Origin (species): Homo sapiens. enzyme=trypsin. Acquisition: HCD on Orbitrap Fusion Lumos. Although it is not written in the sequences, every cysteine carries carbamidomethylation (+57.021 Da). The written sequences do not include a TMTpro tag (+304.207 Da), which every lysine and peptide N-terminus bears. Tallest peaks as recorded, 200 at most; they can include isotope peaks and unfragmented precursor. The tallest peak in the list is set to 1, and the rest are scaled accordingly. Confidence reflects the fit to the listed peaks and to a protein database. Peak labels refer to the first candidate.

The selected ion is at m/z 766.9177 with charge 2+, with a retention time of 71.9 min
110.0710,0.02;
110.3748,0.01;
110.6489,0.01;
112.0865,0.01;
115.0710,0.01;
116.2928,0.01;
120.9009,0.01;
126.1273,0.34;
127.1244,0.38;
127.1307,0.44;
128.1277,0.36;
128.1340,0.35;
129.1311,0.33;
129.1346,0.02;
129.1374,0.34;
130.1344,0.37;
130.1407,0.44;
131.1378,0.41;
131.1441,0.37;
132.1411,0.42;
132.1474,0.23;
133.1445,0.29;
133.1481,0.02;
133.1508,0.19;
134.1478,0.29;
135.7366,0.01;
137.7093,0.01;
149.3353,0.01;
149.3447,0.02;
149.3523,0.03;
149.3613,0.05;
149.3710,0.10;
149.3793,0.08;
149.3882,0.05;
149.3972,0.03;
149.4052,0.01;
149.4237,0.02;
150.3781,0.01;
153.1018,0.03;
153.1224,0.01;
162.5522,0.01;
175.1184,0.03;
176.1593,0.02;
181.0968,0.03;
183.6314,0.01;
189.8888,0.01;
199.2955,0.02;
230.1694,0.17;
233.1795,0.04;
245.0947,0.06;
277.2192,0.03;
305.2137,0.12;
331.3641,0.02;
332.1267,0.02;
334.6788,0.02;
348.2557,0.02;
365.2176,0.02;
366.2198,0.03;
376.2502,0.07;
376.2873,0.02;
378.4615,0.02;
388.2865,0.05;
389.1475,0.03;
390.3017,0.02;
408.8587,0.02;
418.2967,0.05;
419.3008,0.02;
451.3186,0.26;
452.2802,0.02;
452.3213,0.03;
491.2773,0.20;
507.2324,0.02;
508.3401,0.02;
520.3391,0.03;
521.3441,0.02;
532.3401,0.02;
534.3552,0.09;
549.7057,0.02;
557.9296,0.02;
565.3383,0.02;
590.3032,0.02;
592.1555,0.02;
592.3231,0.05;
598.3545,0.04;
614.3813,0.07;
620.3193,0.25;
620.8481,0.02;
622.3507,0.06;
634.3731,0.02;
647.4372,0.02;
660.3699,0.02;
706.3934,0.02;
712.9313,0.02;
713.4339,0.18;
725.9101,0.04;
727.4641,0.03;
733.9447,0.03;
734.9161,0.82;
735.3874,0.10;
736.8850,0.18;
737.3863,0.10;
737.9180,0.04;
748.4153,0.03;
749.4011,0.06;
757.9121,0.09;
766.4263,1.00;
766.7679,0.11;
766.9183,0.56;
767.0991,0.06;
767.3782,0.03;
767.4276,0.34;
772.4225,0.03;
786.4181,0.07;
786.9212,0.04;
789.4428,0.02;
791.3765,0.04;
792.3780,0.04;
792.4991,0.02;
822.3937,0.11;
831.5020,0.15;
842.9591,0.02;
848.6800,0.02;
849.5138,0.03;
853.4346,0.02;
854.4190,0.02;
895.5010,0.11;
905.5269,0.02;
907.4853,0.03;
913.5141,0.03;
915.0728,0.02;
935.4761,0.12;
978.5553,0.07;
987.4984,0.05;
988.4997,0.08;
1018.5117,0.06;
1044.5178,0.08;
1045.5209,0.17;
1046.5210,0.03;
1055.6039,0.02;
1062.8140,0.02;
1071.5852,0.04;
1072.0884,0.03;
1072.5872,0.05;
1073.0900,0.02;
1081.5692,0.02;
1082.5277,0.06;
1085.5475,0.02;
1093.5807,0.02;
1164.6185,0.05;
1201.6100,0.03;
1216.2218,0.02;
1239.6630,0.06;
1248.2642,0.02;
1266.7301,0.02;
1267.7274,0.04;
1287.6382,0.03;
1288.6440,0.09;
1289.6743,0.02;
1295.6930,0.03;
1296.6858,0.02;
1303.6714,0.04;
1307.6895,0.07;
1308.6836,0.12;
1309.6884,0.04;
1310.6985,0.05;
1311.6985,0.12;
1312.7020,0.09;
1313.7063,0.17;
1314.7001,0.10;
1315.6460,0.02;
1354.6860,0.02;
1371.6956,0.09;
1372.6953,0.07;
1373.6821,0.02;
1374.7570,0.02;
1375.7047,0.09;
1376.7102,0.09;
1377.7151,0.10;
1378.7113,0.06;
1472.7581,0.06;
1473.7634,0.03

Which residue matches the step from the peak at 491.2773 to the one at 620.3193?
Subtraction gives 129.0420, which matches the residue mass of glutamate (E) (129.0426).

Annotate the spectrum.
y1+ +K (451.3186), y2+ +M(+15.99) (598.3545), y4+ +W(+15.99)L (913.5141), b1+ +A (376.2502), b2+ +D (491.2773), b3+ +E (620.3193), b4+ +W(+15.99) (822.3937), b5+ +L (935.4761), y2-CH4SO+ (534.3552), y3-CH4SO+ (647.4372), y4-CH4SO+ (849.5138), y4-H2O+ (895.5010), y5-CH4SO+ (978.5553), y6-CH4SO+ (1093.5807), b6-CH4SO+ (1018.5117), a1+ (348.2557), a3+ (592.3231), a5+ (907.4853), p-CH4SO++ (734.9161), p-H2O++ (757.9121), p++ (766.9183), whole tag (305.2137), reporter ion (126.1273), reporter ion (127.1244), reporter ion (127.1307), reporter ion (128.1277), reporter ion (128.1340), reporter ion (129.1311), reporter ion (129.1346), reporter ion (129.1374), reporter ion (130.1344), reporter ion (130.1407), reporter ion (131.1378), reporter ion (131.1441), reporter ion (132.1411), reporter ion (132.1474), reporter ion (133.1445), reporter ion (133.1481), reporter ion (133.1508), reporter ion (134.1478), y1+ M+1 (452.3213)

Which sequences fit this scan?
ADEW(+15.99)LM(+15.99)K
Assignment confidence: 90%

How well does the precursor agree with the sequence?
Using the theoretical m/z of 766.9174, one obtains an error of +0.4 ppm.

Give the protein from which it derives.
Myosin-10 (MYH10, P35580), residues 588 to 594 (other genes whose proteins hold it: 1).

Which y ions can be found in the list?
y1, y2 and y4.

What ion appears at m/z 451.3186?
The peak at m/z 451.3186 is the ion y1+, which here means the last residue (K), charge 1+.